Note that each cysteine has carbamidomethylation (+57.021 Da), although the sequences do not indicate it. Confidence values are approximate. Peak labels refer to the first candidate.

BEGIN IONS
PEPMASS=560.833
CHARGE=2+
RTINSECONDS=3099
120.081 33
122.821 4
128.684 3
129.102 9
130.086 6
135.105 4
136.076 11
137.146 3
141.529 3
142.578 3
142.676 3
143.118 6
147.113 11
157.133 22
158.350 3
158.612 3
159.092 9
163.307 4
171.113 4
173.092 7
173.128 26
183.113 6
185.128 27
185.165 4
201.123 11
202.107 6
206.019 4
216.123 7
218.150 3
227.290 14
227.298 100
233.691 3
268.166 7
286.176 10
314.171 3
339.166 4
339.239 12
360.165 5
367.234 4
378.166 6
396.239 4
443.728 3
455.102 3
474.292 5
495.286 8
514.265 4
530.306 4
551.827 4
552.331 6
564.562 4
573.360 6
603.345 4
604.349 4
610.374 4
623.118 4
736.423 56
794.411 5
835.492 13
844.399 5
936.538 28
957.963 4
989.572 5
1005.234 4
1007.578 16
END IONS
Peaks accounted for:
147.113,y1
474.292,y4
573.360,y5
736.423,y6
835.492,y7
936.538,y8
1007.578,y9
185.128,b2
286.176,b3
129.102,y1-H2O
130.086,y1-NH3
989.572,y9-H2O
495.286,y9-H2O(2+)
268.166,b3-H2O
367.234,b4-H2O
157.133,a2
551.827,prec-H2O(2+)
173.092,internal-AT
173.128,internal-TV-CO
183.113,internal-TV-H2O
201.123,internal-TV
314.171,internal-VDV
378.166,internal-YVD
136.076,immonium Y
First choice: LATVYVDVLK (secure)
Bonds covered: 7 of 9
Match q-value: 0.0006
Source protein: Apolipoprotein A-I (APOA1, P02647)
Location: 38-47
Organism: Homo sapiens
Observed mass: 1119.651 Da
Cleavage: one end was not made by the enzyme

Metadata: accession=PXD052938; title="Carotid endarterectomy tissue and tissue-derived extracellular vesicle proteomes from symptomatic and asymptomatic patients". The sample under study is from Homo sapiens. The proteins underwent trypsin digestion. Mass spectrometer: Orbitrap Exploris 480. Fragmentation method: HCD.